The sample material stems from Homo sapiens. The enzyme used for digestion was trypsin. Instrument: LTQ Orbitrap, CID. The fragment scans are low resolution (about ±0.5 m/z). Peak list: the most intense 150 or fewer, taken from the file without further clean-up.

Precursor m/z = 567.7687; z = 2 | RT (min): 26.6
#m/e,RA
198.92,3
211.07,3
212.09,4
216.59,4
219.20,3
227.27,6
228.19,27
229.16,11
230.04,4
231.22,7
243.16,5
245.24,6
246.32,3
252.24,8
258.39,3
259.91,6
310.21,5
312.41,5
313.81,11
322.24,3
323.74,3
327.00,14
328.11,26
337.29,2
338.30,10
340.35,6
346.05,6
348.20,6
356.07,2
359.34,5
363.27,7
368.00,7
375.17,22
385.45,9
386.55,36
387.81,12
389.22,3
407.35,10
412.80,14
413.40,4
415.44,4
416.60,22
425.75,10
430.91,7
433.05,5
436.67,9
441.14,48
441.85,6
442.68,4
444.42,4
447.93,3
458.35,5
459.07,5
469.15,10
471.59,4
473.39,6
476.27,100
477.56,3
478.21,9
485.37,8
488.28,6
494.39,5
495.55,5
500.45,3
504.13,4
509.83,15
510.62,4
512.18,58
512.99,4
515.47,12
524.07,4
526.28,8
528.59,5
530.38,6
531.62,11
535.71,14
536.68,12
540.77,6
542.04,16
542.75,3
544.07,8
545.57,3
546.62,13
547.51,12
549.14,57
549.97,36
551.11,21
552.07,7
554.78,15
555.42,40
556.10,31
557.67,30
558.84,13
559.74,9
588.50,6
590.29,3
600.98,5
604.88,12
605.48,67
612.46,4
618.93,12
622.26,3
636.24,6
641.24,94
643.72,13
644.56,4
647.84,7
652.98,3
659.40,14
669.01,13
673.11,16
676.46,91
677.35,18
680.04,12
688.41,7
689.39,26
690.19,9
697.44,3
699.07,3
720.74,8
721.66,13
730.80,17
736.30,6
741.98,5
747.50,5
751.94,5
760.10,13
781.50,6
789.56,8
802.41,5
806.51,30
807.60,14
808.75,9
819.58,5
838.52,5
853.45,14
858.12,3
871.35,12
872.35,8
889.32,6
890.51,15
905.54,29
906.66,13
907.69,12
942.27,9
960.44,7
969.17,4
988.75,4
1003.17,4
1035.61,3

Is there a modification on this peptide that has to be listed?
The answer is no.

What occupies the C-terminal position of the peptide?
That is arginine (R).

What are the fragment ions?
{"245.24": "b2", "328.11": "b3-H2O", "375.17": "y3", "441.14": "b4-H2O", "476.27": "y4", "530.38": "b5", "605.48": "y5", "641.24": "b6-H2O", "659.40": "b6 or y6-NH3", "676.46": "y6", "677.35": "y6 isotope", "789.56": "y7", "871.35": "b8-H2O", "872.35": "b8-H2O isotope", "890.51": "y8", "960.44": "b9"}

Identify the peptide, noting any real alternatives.
EDTLAETEAR
Probability correct: 99%

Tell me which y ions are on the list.
y3, y4, y5, y6, y7 and y8.

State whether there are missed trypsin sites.
There are none.

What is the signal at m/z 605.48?
The signal at m/z 605.48 corresponds to y5, namely the last 5 residues (ETEAR), charge 1+.